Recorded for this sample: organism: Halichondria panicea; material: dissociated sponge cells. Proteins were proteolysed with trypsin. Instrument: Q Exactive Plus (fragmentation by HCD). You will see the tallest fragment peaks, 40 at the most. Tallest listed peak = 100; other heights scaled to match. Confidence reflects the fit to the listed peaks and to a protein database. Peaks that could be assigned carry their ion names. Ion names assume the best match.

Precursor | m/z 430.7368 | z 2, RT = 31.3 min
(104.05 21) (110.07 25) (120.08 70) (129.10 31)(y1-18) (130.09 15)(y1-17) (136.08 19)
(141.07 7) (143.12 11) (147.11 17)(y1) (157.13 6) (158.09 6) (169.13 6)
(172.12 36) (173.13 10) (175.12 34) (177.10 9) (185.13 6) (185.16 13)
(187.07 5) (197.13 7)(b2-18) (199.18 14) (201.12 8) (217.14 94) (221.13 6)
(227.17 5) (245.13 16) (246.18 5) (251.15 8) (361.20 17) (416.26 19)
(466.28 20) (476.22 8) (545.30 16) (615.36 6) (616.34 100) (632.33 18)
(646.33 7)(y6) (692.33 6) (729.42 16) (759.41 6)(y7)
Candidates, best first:
1. TIAGLEQ[Deamidated]K (55%)
2. TLTPSWR (15%)
Different peptides fit this precursor.
Precursor neutral mass: 859.459 Da